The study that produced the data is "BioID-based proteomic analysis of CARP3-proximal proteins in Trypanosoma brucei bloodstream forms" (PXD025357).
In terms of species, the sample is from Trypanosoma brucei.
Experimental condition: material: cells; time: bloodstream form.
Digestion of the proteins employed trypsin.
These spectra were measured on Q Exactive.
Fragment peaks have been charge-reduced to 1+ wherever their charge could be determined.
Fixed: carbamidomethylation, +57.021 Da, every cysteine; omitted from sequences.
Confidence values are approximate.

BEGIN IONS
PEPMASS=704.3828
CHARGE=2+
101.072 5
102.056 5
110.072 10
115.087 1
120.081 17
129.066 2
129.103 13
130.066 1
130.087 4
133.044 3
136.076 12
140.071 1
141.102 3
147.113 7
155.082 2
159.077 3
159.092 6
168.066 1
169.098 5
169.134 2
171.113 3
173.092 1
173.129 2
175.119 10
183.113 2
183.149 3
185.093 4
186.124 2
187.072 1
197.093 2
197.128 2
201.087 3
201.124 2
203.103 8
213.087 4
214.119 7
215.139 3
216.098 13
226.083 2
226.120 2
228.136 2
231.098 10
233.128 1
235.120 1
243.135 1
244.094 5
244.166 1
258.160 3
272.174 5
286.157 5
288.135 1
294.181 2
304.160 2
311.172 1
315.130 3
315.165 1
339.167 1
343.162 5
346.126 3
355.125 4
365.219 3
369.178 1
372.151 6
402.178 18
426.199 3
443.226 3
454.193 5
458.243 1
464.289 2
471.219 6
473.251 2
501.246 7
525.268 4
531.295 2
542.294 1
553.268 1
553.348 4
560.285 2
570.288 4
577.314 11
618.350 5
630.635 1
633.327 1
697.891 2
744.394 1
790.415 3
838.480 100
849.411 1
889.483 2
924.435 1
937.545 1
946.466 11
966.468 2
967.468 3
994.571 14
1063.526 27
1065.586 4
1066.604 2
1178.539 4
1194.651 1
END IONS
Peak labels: 102.056: Imm-E, 175.119: y1, 186.124: a2, 197.093: b2-NH3, 214.119: b2, 228.136: internal-AGV, 272.174: y2, 315.130: internal-NEA, 315.165: a3, 343.162: b3, 372.151: internal-NEAG, 443.226: a5, 454.193: b5-NH3, 471.219: b5, 542.294: a6, 553.268: b6-NH3, 553.348: y5, 570.288: b6, 838.480: y8, 937.545: y9, 994.571: y10, 1194.651: y12
Likeliest peptide: VNEAGVPSTPALPR 99%
Theoretical neutral mass: 1406.7518 Da; Precursor mass error: -0.5 ppm; Intensity explained: 36%; Source protein: PSP1 C-terminal domain-containing protein (Tb05.30F7.270, Q57VG4); Location: 195-208; Taxon: Trypanosoma brucei